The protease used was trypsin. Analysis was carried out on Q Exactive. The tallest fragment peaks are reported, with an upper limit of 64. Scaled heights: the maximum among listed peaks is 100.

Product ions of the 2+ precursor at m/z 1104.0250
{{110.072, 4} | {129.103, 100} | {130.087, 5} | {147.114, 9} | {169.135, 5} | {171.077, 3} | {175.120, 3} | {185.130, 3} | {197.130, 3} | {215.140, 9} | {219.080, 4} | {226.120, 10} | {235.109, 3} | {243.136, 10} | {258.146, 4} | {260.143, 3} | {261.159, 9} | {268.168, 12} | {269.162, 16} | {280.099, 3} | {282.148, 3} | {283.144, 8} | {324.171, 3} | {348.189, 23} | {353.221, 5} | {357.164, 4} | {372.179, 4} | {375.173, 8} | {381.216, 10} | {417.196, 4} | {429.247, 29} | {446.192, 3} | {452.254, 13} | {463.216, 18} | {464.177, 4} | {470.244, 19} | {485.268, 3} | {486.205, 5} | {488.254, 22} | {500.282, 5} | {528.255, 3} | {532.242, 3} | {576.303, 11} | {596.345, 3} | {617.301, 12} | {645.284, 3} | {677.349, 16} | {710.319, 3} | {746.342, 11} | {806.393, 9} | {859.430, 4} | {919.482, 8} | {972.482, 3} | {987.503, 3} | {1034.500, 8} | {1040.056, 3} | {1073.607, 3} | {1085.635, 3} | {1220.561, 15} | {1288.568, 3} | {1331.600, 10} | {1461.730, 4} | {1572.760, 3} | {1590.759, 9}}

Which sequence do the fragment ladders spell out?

At charge 2+, a precursor m/z of 1104.0250 gives a neutral mass of 2206.035 Da.

y series (read from the C-terminus; start 19.018, water plus a proton):
y1 147.114: +128.096 = K
y2 261.159: +114.045 = N
y3 348.189: +87.030 = S
y4 463.216: +115.027 = D
y5 576.303: +113.087 = L/I
y6 677.349: +101.046 = T
y7 806.393: +129.044 = E
y8 919.482: +113.089 = L/I
y9 1034.500: +115.018 = D
y? 1220.561: +186.061 = a gap that fits W, or A + D, or E + G (order open)
y? 1590.759: +370.198 = residues not identified by this step
Between the last y ion and the whole peptide (MH+): 616.28 = residues not identified by this step

With a proton (1.007) as the starting point, the b ladder from the N-terminus reads:
b? 375.173: +374.166 = residues not identified by this step
b? 488.254: +113.081 = L/I
b? 617.301: +129.047 = E
b? 746.342: +129.041 = E
b? 859.430: +113.088 = L/I
b? 987.503: +128.073 = Q

These singly charged ions give only part of the sequence: [374.166]LEELQ[186.061]DLETLDSNK. Each L may be isoleucine.

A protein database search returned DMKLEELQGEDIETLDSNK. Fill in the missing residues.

374.166 = DMK (calculated 374.162)
186.061 = GE (calculated 186.064)
Whole peptide: calculated 2206.031 Da, measured 2206.035.

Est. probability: 99%
Fragment annotation: 147.11 = y1 +K | 261.16 = y2 +N | 348.19 = y3 +S | 463.22 = y4 +D | 576.30 = y5 +L | 677.35 = y6 +T | 806.39 = y7 +E | 919.48 = y8 +I | 1034.50 = y9 +D | 1220.56 = y11 +GE | 1461.73 = y13 +LQ | 1590.76 = y14 +E | 375.17 = b3 +DMK | 488.25 = b4 +L | 617.30 = b5 +E | 746.34 = b6 +E | 859.43 = b7 +L | 987.50 = b8 +Q | 1288.57 = b11 +GED | 129.10 = y1-H2O | 130.09 = y1-NH3 | 446.19 = y4-NH3 | 1331.60 = y12-NH3 | 1572.76 = y14-H2O | 972.48 = y17-NH3²⁺ | 357.16 = b3-H2O | 470.24 = b4-H2O | 219.08 = a2 | 197.13 = internal TL-H2O | 215.14 = internal TL | 243.14 = internal LE | 260.14 = internal MK | 372.18 = internal LEE